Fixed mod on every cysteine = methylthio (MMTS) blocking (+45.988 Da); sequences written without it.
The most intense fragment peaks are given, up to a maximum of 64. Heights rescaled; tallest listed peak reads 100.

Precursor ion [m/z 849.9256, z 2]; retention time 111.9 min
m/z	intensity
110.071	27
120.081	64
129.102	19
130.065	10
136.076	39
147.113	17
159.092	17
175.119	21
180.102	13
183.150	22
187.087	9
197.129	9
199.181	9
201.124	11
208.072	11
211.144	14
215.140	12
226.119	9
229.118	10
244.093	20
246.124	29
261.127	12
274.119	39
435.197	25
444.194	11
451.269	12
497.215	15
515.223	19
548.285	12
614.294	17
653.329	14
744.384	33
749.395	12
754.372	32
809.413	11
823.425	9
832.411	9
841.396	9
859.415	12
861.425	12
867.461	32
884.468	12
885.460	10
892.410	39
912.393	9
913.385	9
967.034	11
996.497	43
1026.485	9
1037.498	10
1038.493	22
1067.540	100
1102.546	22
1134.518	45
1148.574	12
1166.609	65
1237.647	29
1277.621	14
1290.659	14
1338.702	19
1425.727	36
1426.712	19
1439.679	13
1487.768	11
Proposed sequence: SWSTAVAEITSDYLR, probability 99%
Elemental formula: C75H115N19O26
Calculated monoisotopic mass: 1697.8261 Da
Share of listed intensity explained: 46%
Backbone bonds with an ion: 11 of 14
Residues the ladder does not order: S1-W2, S11-D12, Y13-L14
Labelled peaks:
ion	m/z
imm Y	136.076
imm W	159.092
y1	175.119
int(IT-H2O)	197.129
int(IT)	215.140
a2	246.124
b2	274.119
b4-H2O	444.194
y3	451.269
b5-H2O	515.223
y4-H2O	548.285
b6-H2O	614.294
y5	653.329
y6	754.372
y7	867.461
y8	996.497
y9	1067.540
y10	1166.609
y11	1237.647
y12	1338.702
y13	1425.727

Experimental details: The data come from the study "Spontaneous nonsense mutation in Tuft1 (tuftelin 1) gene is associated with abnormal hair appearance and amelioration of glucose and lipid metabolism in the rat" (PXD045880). In terms of species, the sample is from Rattus norvegicus. Recorded for this sample: strain: BXH6 recombinant inbred; material: liver; genotype: Tuft1 nonsense mutant. Peptides were produced with trypsin as the protease. The mass spectrometer used was Orbitrap Exploris 480, with HCD as the fragmentation method.